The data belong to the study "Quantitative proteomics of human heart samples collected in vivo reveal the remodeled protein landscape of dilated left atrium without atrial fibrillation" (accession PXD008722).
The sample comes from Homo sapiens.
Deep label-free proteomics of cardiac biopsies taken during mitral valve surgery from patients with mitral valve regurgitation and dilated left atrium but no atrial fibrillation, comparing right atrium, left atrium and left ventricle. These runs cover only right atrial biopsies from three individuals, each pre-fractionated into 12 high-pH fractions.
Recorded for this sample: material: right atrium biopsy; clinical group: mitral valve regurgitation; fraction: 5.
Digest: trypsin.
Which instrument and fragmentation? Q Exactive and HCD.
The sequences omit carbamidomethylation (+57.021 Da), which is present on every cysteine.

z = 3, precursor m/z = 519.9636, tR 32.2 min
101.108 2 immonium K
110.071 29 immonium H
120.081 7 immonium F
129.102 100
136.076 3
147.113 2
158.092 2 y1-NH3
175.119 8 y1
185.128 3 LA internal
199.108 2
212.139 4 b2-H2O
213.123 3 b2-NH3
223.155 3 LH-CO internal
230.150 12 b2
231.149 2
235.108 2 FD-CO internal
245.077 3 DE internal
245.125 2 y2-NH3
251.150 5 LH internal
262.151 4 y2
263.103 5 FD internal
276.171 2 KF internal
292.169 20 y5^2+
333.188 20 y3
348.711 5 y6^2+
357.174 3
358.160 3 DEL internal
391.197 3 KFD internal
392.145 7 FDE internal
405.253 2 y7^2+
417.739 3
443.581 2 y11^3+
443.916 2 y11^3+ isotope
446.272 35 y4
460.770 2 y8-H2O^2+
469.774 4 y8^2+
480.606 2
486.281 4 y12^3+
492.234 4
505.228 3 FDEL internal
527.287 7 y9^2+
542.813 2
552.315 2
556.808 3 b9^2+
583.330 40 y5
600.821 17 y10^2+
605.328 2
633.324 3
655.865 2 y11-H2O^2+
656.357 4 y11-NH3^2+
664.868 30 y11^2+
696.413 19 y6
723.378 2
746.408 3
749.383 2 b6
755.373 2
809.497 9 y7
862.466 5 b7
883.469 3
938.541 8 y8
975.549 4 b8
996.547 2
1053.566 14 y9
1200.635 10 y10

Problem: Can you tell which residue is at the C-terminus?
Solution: That is arginine (R).

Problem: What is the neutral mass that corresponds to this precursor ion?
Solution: Take the m/z, subtract 1.00728, multiply what remains by 3, and you get 1556.869 Da.

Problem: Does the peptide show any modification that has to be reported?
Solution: No.

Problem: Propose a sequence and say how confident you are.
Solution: TKKFDELLHLASR, confident, 98%